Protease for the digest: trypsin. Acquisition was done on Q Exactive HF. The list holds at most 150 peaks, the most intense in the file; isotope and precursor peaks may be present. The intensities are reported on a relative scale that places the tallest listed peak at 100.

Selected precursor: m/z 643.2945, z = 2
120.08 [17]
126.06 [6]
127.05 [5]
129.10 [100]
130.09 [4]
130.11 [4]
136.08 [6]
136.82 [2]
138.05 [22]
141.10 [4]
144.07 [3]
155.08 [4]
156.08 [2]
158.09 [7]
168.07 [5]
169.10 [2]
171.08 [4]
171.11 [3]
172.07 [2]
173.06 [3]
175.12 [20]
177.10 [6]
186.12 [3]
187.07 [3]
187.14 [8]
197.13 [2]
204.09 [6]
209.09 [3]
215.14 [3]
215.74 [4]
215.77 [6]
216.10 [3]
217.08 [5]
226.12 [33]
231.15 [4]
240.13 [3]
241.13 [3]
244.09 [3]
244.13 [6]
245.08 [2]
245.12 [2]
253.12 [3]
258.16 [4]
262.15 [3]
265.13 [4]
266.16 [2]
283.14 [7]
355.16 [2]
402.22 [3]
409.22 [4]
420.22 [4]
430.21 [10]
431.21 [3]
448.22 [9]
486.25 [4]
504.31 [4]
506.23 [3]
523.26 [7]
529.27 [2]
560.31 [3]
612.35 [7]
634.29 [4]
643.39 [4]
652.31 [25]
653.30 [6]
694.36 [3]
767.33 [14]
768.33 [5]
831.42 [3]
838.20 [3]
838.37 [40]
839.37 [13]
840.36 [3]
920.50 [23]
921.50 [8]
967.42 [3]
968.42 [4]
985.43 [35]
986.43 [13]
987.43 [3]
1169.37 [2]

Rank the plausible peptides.
GDKFADENFSR [very strong]

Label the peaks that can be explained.
120.08 -> immonium F, 158.09 -> y1-NH3, 173.06 -> b2, 175.12 -> y1, 245.12 -> y2-NH3, 262.15 -> y2, 283.14 -> b3-H2O, 409.22 -> y3, 420.22 -> a4, 430.21 -> b4-H2O, 431.21 -> b4-H2O 13C, 448.22 -> b4, 506.23 -> y4-NH3, 523.26 -> y4, 634.29 -> b6, 652.31 -> y5, 653.30 -> y5 13C, 767.33 -> y6, 768.33 -> y6 13C, 838.37 -> y7, 839.37 -> y7 13C, 967.42 -> y8-H2O, 968.42 -> y8-NH3, 985.43 -> y8, 986.43 -> y8 13C, 987.43 -> y8 13C2

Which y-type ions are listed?
y1, y2, y3, y4, y5, y6, y7 and y8.